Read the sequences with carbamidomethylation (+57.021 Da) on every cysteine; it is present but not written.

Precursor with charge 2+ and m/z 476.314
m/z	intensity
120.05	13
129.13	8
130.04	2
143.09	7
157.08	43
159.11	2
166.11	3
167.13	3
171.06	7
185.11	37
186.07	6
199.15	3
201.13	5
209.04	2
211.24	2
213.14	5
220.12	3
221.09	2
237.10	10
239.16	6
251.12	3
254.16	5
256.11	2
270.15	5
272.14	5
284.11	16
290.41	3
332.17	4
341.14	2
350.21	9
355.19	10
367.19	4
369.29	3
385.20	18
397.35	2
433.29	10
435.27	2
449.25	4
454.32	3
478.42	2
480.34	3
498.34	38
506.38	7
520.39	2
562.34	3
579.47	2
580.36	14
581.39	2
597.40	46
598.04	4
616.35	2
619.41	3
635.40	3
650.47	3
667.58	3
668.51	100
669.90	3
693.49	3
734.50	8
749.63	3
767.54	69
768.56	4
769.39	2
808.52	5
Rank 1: ALVAVLLSR(+10), near certain
Modified residues: a heavy SILAC label on R9; Intensity explained: 69%; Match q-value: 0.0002; Protein match: Stalled ribosome sensor GCN1 (GCN1, Q92616); Position in protein: 568-576; Protein's organism: Homo sapiens; Measured neutral mass: 950.613 Da
Assigned peaks: 157.08 = a2, 185.11 = y1 or b2, 254.16 = y2-H2O, 256.11 = a3, 272.14 = y2, 284.11 = b3, 355.19 = b4, 367.19 = y3-H2O, 385.20 = y3, 454.32 = b5, 480.34 = y4-H2O, 498.34 = y4, 579.47 = y5-H2O, 580.36 = y5-NH3, 581.39 = y5-NH3+i, 597.40 = y5, 650.47 = y6-H2O, 668.51 = y6, 767.54 = y7, 768.56 = y7+i

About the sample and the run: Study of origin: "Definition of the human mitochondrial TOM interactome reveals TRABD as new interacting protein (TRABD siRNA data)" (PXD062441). Sample source (organism): Homo sapiens. Experimental condition: strain: HEK293 Flp-In T-REx; material: whole cell lysate; medium: SILAC DMEM high glucose with 10% dialyzed FBS; time: 72 h after siRNA transfection; silac mix: TRABD siRNA versus non-targeting siRNA. Digestion: trypsin. Instrument: Orbitrap Ascend, HCD. Expect fragment mass errors of up to 0.5 m/z.